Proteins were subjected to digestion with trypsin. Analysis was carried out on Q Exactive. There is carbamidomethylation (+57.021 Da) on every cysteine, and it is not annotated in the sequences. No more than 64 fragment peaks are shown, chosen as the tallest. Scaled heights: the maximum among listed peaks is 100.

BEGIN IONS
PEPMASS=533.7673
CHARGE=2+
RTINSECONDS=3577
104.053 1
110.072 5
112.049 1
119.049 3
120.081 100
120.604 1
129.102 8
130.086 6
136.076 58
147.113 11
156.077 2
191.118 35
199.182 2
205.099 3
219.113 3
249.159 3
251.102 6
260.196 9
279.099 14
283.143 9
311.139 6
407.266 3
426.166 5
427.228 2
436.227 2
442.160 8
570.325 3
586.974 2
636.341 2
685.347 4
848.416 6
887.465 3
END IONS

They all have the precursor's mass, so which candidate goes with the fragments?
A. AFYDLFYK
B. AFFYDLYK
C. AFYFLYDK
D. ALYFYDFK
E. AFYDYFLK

E.

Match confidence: confident
Assignments:
* 120.081 = F immonium
* 136.076 = Y immonium
* 191.118 = a2
* 279.099 = internal-YD
* 147.113 = y1
* 260.196 = y2
* 283.143 = internal-FY-CO
* 129.102 = y1-H2O
* 442.160 = internal-YDY
* 251.102 = internal-YD-CO
* 311.139 = internal-FY
* 848.416 = y6
* 130.086 = y1-NH3
* 426.166 = internal-FYD
* 685.347 = y5
* 570.325 = y4
* 407.266 = y3
* 219.113 = b2